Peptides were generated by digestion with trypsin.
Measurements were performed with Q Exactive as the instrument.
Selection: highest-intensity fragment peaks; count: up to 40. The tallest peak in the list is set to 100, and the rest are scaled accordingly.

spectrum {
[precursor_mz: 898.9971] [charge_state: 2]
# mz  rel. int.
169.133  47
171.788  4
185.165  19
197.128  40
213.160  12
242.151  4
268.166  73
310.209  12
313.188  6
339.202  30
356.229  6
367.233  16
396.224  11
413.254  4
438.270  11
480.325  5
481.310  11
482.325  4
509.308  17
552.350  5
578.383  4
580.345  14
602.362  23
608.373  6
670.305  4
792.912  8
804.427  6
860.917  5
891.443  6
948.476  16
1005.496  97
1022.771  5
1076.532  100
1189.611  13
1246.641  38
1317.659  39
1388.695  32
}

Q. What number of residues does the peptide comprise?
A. It contains 20 residues.

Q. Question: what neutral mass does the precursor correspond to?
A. In daltons, 1795.980, from (m/z − 1.00728) × 2.

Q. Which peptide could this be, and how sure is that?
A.
- VIPVAAGLAGGSSDAAATLR	0.99

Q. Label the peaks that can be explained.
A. 602.362: y6, 804.427: y8, 891.443: y9, 948.476: y10, 1005.496: y11, 1076.532: y12, 1189.611: y13, 1246.641: y14, 1317.659: y15, 1388.695: y16, 792.912: y18^2+, 213.160: b2, 310.209: b3, 480.325: b5, 608.373: b7, 185.165: a2, 169.133: int(PV-CO), 197.128: int(PV), 242.151: int(VAA), 268.166: int(PVA), 313.188: int(AAGL), 339.202: int(PVAA), 396.224: int(PVAAG), 509.308: int(PVAAGL)

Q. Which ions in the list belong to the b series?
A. b2, b3, b5 and b7.

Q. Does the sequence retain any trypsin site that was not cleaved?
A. Zero.

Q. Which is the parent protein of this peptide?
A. 4-diphosphocytidyl-2-C-methyl-D-erythritol kinase (ispE, P37550), residues 92 to 111.